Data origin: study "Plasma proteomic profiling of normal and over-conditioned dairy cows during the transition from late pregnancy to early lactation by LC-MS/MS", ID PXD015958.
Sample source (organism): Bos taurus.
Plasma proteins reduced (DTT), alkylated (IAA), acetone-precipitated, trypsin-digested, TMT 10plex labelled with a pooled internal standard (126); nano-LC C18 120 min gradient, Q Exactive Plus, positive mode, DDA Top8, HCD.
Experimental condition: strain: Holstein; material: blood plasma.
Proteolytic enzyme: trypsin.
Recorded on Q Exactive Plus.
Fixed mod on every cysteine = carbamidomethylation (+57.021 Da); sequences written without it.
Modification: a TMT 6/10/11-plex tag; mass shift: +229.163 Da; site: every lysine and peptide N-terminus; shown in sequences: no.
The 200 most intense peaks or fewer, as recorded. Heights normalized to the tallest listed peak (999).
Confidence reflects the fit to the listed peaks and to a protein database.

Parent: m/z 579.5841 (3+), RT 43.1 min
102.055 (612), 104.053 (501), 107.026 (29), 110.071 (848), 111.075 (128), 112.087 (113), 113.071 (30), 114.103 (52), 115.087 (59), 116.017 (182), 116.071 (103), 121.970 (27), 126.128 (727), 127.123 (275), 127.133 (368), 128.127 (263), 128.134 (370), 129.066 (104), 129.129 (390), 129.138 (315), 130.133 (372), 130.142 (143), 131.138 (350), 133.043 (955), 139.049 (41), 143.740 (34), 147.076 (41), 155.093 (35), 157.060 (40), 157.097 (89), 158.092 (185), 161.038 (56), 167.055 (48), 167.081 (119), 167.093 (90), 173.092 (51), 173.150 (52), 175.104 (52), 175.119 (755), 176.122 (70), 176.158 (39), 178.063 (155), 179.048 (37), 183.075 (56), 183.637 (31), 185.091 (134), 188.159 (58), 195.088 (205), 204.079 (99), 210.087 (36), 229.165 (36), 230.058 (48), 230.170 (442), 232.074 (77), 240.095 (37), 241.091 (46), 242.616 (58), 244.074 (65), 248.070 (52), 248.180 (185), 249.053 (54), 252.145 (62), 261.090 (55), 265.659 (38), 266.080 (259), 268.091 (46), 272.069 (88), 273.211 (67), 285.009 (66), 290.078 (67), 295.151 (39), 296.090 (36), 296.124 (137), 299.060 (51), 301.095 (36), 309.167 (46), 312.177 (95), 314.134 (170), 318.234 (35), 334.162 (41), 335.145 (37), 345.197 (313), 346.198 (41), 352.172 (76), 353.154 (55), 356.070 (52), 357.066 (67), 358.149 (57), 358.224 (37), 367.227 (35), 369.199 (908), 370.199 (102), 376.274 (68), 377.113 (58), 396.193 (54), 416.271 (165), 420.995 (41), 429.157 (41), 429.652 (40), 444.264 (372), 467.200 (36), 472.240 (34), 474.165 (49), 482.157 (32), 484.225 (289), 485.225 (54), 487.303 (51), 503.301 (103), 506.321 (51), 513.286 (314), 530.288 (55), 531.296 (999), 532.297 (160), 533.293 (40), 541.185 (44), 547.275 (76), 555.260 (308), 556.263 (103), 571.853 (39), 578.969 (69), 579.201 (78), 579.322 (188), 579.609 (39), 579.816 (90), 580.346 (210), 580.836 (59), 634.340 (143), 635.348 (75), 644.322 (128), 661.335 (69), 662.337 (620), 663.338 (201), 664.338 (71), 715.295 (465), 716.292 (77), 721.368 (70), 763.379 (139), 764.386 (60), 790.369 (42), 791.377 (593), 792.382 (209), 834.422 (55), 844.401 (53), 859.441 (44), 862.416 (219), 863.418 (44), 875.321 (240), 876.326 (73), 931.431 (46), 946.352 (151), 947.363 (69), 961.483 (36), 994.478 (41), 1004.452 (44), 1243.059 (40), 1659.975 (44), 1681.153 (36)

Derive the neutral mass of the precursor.
The value is 1735.730 Da, the product of (m/z − 1.00728) and 3.

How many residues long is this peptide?
Its length is 13 residues.

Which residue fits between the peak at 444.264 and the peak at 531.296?
Observed 87.032, residue mass 87.032, matched to serine (S).

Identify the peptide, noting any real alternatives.
- DVSMEACCADGHR (very strong, 99%)

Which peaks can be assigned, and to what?
175.119 -> y1; 312.177 -> y2; 369.199 -> y3; 484.225 -> y4; 242.616 -> y4^2; 555.260 -> y5; 715.295 -> y6; 358.149 -> y6^2; 875.321 -> y7; 946.352 -> y8; 345.197 -> b1; 444.264 -> b2; 531.296 -> b3; 662.337 -> b4; 791.377 -> b5; 862.416 -> b6; 158.092 -> y1-17; 295.151 -> y2-17; 352.172 -> y3-17; 467.200 -> y4-17; 429.157 -> y7-18^2; 429.652 -> y7-17^2; 513.286 -> b3-18; 644.322 -> b4-18; 844.401 -> b6-18; 416.271 -> a2; 503.301 -> a3; 634.340 -> a4; 763.379 -> a5; 834.422 -> a6; 167.093 -> internal GH-28; 195.088 -> internal GH; 204.079 -> internal AC-28; 232.074 -> internal AC; 261.090 -> internal ME; 102.055 -> imm(E); 104.053 -> imm(M); 110.071 -> imm(H); 112.087 -> imm(R-17); 133.043 -> imm(C(cam)); 230.170 -> whole tag; 126.128 -> reporter ion; 127.123 -> reporter ion; 127.133 -> reporter ion; 128.127 -> reporter ion; 128.134 -> reporter ion; 129.129 -> reporter ion; 129.138 -> reporter ion; 130.133 -> reporter ion; 130.142 -> reporter ion; 131.138 -> reporter ion; 111.075 -> imm(H) M+1; 176.122 -> y1 M+1; 346.198 -> b1 M+1; 370.199 -> y3 M+1; 485.225 -> y4 M+1; 532.297 -> b3 M+1; 556.263 -> y5 M+1; 635.348 -> a4 M+1; 663.338 -> b4 M+1; 664.338 -> b4 M+2; 716.292 -> y6 M+1; 764.386 -> a5 M+1; 792.382 -> b5 M+1; 863.418 -> b6 M+1; 876.326 -> y7 M+1; 947.363 -> y8 M+1